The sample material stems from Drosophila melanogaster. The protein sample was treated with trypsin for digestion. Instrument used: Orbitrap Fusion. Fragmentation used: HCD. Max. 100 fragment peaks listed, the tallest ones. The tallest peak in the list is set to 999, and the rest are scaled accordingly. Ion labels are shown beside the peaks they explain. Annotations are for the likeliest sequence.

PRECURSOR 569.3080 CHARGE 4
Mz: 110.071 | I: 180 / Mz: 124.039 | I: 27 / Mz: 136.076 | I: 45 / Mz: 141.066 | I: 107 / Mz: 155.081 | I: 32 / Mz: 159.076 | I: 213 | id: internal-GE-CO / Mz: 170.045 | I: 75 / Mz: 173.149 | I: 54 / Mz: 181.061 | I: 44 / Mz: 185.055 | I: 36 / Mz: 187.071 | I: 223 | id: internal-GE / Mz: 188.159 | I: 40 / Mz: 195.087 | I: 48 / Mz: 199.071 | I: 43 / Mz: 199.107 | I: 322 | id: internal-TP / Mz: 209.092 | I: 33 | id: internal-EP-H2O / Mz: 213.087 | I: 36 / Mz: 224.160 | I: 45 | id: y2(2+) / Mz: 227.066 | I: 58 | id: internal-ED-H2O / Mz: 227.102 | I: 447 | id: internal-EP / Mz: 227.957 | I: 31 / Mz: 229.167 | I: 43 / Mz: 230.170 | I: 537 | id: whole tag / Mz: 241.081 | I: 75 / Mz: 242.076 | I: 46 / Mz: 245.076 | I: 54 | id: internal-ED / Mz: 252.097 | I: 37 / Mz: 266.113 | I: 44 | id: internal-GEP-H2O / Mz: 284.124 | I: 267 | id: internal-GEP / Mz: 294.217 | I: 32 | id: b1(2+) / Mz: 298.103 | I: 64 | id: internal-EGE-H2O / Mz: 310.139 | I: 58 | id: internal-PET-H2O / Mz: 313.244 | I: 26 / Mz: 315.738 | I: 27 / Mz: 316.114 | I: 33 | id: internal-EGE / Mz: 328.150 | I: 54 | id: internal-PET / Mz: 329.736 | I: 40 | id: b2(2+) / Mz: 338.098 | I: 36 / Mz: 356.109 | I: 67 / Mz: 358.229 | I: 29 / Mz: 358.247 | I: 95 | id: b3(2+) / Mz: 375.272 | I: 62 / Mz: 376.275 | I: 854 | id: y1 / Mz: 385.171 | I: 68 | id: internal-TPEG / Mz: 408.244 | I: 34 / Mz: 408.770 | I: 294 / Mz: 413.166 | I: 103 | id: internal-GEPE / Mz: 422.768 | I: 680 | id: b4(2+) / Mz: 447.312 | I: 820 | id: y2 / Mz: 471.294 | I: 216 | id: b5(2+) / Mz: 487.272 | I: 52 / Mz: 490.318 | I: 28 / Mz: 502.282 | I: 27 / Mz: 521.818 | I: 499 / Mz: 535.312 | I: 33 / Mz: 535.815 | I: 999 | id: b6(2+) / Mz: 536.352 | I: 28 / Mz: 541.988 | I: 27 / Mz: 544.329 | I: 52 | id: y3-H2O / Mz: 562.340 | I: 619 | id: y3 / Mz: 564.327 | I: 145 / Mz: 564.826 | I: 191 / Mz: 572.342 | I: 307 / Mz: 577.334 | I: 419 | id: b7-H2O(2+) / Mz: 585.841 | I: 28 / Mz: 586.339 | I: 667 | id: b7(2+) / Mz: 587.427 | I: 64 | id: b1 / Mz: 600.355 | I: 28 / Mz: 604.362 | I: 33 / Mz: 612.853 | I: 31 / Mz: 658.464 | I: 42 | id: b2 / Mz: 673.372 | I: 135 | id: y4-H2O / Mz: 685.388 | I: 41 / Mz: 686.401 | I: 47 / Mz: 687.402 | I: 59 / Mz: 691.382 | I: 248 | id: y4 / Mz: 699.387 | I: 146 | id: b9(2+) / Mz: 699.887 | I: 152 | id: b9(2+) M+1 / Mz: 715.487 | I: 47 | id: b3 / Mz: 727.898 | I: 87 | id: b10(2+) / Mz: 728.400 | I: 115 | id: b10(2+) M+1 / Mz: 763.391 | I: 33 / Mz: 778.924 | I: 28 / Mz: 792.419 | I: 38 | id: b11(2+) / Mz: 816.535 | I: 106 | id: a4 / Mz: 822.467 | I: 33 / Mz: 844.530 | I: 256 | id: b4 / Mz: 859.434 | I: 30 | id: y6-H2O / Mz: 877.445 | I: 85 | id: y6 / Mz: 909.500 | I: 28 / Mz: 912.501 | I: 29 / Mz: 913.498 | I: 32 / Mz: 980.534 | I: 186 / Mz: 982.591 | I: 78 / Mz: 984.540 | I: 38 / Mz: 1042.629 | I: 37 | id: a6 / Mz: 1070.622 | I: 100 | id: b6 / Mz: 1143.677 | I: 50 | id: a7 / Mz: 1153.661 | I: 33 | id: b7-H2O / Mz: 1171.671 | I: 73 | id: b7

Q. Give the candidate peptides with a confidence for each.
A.
1. (+229.16)-K(+229.16)AGEPETPEGEEDAK(+229.16) (near certain)